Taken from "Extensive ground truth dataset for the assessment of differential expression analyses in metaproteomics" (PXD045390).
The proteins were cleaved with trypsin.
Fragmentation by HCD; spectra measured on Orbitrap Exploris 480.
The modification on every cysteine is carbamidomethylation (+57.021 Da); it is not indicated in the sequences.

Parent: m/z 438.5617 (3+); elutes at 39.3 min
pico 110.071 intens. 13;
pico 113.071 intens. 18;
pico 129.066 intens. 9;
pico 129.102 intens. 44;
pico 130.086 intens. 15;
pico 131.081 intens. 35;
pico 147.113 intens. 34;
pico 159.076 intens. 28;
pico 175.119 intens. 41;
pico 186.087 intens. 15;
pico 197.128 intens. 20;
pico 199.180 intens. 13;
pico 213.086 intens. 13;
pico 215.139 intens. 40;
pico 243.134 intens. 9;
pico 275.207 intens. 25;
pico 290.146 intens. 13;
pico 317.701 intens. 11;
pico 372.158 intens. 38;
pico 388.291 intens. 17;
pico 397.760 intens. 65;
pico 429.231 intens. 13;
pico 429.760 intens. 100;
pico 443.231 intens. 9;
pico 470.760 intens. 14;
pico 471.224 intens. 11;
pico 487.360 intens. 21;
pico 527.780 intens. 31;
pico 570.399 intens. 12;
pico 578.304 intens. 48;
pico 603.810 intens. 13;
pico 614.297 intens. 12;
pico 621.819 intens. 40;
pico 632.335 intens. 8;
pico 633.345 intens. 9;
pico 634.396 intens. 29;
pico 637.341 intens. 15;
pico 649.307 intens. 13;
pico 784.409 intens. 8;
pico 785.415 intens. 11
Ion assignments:
- 175.119: y1
- 290.146: y2
- 637.341: y5
- 470.760: y7++
- 527.780: y8++
- 578.304: y9++
- 621.819: y10++
- 159.076: b2
- 131.081: a2
- 110.071: immonium H
First choice: ASTNFRPLHDR
Match probability: 99%
Modifications: none
Monoisotopic mass: 1312.6636 Da
Precursor mass error: -0.3 ppm
Intensity explained: 30%
Bond coverage: 7 of 10
From protein: Co-chaperonin GroES (groES, B5ZRD7)
Protein positions: 2-12
Protein's organism: Rhizobium leguminosarum
Observed mass: 1312.663 Da
Order not shown by the fragments: F5-R6, P7-H9